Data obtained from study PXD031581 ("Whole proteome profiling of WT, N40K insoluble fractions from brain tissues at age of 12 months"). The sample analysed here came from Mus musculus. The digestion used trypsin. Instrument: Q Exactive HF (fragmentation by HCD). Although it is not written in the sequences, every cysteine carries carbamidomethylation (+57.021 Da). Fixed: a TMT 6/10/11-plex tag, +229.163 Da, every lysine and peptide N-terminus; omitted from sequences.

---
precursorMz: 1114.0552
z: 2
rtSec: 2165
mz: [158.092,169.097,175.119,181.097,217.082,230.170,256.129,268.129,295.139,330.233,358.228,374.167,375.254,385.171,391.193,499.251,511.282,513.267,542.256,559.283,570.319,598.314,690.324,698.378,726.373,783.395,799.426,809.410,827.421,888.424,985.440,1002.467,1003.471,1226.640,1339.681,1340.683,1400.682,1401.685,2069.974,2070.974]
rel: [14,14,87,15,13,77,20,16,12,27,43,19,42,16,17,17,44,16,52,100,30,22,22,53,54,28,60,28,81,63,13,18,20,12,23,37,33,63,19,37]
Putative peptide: QH[+15.9949]SQTPSTLNPTMPASER (prob. 0.90)
Chemical formula: C89[13C]4H152N27[15N]O33S | Theoretical neutral mass: 2226.0902 Da | Error: +2.5 ppm | Intensity explained: 81% | Cleavages seen: 11 of 17 | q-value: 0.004 | Protein's organism: Mus musculus | Measured neutral mass: 2226.096 Da
Interpreted peaks: {"y1-NH3": 158.092, "int. PA": 169.097, "y1": 175.119, "int. SE": 217.082, "cleaved tag": 230.170, "int. PAS": 256.129, "a1": 330.233, "b1": 358.228, "y3-NH3": 374.167, "int. PASE": 385.171, "y3": 391.193, "b2": 511.282, "int. PSTLN": 513.267, "y5-NH3": 542.256, "y5": 559.283, "a3": 570.319, "b3": 598.314, "y6": 690.324, "a4": 698.378, "b4": 726.373, "a5": 799.426, "b5-H2O": 809.410, "b5": 827.421, "y8": 888.424, "y9-NH3": 985.440, "y9": 1002.467, "y9 isotope": 1003.471, "b10": 1339.681, "b10 isotope": 1340.683, "y13": 1400.682}